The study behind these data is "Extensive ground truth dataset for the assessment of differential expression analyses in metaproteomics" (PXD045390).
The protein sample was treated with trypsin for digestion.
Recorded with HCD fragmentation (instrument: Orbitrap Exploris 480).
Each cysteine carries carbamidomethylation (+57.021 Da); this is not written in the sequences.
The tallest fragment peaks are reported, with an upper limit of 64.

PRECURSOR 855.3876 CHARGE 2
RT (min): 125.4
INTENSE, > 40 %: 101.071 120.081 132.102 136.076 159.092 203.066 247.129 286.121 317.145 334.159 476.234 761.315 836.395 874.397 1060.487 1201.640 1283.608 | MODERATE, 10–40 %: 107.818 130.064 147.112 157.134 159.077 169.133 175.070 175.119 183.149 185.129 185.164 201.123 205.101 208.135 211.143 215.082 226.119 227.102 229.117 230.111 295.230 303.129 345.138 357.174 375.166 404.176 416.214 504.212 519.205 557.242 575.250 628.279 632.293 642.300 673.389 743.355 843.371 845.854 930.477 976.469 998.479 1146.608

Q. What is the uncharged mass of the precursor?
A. Using (m/z − 1.00728) × 2, the mass is 1708.761 Da.

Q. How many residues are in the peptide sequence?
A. Residues: 17.

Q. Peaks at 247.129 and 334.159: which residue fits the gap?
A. A residue mass of 87.032, that of serine (S), matches the observed gap of 87.030.

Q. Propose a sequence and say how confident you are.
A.
  MTAAEAADLWSSAASDI (confidence 99%)

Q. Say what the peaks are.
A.
  159.09 Imm-W
  874.40 b(9)
  247.13 y(2)
  761.32 b(8)
  132.10 y(1)
  203.07 int(SD)
  286.12 b(3)-H2O
  317.15 int(SSAA)
  334.16 y(3)
  1060.49 b(10)
  476.23 y(5)
  205.10 a(2)
  504.21 b(5)
  229.12 y(2)-H2O
  575.25 b(6)
  375.17 b(4)
  345.14 int(AASD)
  557.24 b(6)-H2O
  175.07 int(SS)
  230.11 int(SAA)
  215.08 b(2)-H2O
  159.08 int(SA)
  628.28 b(7)-H2O
  632.29 y(7)-H2O

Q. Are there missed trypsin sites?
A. No missed sites.

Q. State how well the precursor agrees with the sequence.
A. Computed m/z 855.3880, giving -0.4 ppm error.